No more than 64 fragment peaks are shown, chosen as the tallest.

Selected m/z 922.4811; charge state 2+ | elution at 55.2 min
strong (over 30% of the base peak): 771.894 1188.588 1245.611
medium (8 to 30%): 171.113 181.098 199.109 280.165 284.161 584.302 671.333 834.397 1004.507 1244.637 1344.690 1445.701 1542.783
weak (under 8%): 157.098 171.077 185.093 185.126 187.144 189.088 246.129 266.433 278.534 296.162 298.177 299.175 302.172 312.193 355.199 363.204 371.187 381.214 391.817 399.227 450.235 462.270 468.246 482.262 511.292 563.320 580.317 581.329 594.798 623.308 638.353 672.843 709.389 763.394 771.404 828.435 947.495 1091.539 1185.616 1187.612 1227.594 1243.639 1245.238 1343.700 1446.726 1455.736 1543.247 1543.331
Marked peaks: {"157.098": "int(VG)", "171.077": "b(2)-H2O", "171.113": "int(GL)", "181.098": "int(PT-H2O)", "185.093": "int(PS)", "185.126": "y(1)", "189.088": "b(2)", "199.109": "int(PT)", "280.165": "int(SLP-H2O)", "284.161": "b(3)-H2O", "298.177": "int(SLP)", "299.175": "y(2)", "302.172": "b(3)", "312.193": "int(LPT)", "355.199": "int(PTVG)", "381.214": "b(4)-H2O", "399.227": "b(4)", "482.262": "b(5)-H2O", "581.329": "b(6)-H2O", "584.302": "y(5)", "594.798": "y(11)++", "623.308": "y(12)++", "638.353": "b(7)-H2O", "671.333": "y(6)", "672.843": "y(13)++", "771.894": "y(15)++", "828.435": "y(16)++", "834.397": "y(7)", "947.495": "y(8)", "1004.507": "y(9)", "1091.539": "y(10)", "1188.588": "y(11)", "1227.594": "y(12)-H2O", "1245.611": "y(12)", "1344.690": "y(13)", "1542.783": "y(15)"}
Candidates, best first:
1. TSLPTVGPSGLYSPSTNR(+10)	99%
Chemical formula: C73[13C]6H128N18[15N]4O28 | Matched intensity: 80% | Cleavages seen: 14 of 17 | Taxon: Homo sapiens | Order not shown by the fragments: T1-S2, P14-T16

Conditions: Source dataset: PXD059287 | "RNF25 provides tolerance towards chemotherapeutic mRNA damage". The sample analysed here came from Homo sapiens. Conditions of this sample: strain: HAP1; material: cells; dose: 5 µM; time: 4 hours; extract: diGly (ubiquitin remnant) peptide enrichment. Proteolytic enzyme: trypsin. Peptides were fragmented with HCD and the spectra were recorded on Q Exactive Plus.